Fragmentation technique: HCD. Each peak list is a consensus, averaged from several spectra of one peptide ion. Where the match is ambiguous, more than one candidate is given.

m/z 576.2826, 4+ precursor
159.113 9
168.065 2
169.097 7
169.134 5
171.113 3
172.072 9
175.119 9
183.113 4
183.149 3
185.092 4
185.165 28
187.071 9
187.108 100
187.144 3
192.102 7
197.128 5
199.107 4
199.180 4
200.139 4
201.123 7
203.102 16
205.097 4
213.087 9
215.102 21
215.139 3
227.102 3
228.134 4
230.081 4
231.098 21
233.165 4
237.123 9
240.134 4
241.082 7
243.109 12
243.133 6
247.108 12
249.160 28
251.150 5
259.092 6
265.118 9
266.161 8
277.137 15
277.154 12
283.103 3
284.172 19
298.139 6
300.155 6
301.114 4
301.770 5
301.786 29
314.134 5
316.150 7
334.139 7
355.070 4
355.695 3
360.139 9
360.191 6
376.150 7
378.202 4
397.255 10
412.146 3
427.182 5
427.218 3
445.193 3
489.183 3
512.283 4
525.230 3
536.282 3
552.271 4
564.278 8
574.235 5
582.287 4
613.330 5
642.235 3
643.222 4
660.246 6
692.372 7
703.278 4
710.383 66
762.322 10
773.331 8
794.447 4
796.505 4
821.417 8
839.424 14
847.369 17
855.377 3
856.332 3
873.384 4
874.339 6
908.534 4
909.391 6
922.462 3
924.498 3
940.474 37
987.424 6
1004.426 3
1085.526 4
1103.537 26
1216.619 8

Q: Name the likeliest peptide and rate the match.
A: DVTEEEGNIVIYTEPTDLHK
How sure: confident, 99%

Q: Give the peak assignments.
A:
171.113	int(PT-CO)
172.072	int(GN)
183.113	int(VT-H2O)
187.071	int(EG)
187.108	a2
199.107	int(PT)
200.139	int(NI-CO)
201.123	int(VT)
203.102	int(TE-CO)
213.087	int(TE-H2O)
215.102	b2
227.102	int(EP)
228.134	int(NI)
231.098	int(TE)
237.123	int(YT-CO)
241.082	int(EE-H2O)
247.108	int(YT-H2O)
249.160	int(IY-CO)
251.150	int(LH)
259.092	int(EE)
265.118	int(YT)
266.161	y2-H2O
277.154	int(IY)
283.103	int(EGN-H2O)
284.172	y2
298.139	b3-H2O
301.114	int(EGN)
314.134	int(PTD)
316.150	b3
355.695	y6²⁺
360.139	int(TEE)
360.191	int(IYT-H2O)
378.202	int(IYT)
397.255	y3
427.182	b4-H2O
427.218	int(PTDL)
445.193	b4
489.183	int(TEEE)
512.283	y4
552.271	y9²⁺
564.278	int(PTDLH)
574.235	b5
613.330	y5
692.372	y6-H2O
703.278	b6
710.383	y6
821.417	y7-H2O
839.424	y7
856.332	b8-H2O
874.339	b8
922.462	y8-H2O
940.474	y8
987.424	b9
1085.526	y9-H2O
1103.537	y9
1216.619	y10

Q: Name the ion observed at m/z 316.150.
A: The peak at m/z 316.150 is b3: the first 3 residues (DVT), charge 1+.

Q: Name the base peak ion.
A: Identity of m/z 187.108: a2 - the first 2 residues (DV), charge 1+, minus CO.